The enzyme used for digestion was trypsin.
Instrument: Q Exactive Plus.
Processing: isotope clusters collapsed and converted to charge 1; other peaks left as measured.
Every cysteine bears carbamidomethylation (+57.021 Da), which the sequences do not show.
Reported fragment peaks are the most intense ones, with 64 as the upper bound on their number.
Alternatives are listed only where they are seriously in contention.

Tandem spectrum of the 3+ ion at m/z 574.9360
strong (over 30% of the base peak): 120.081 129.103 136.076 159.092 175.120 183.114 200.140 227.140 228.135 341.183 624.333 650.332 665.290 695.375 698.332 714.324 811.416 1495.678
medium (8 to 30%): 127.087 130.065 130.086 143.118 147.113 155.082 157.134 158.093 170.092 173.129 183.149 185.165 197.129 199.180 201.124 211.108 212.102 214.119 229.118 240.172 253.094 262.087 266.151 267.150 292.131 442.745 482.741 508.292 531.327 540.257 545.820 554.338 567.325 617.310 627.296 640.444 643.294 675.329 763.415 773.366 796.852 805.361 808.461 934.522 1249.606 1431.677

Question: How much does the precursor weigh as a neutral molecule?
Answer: The neutral mass is 1721.786 Da, from (m/z − 1.00728) × 3.

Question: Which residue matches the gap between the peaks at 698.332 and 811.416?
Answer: A difference of 113.084 is observed; it matches leucine or isoleucine (L/I), residue mass 113.084.

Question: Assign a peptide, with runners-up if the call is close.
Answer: LNM[Oxidation]DGLDHIASYMAR
Confidence in the match: fairly confident, 95%

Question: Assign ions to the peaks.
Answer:
136.076: Imm-Y
158.093: y1-NH3
175.120: y1
200.140: a2
211.108: b2-NH3
228.135: b2
540.257: y4
617.310: y11++
627.296: y5
665.290: b12-NH3++
698.332: y6
773.366: y14-CH4SO++
796.852: y14-NH3++
805.361: y14++
811.416: y7
1431.677: y13-CH4SO
1495.678: y13

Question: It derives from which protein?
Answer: Glutathione transferase GstA (gstA, A0A7H8UI24), residues 170 to 184.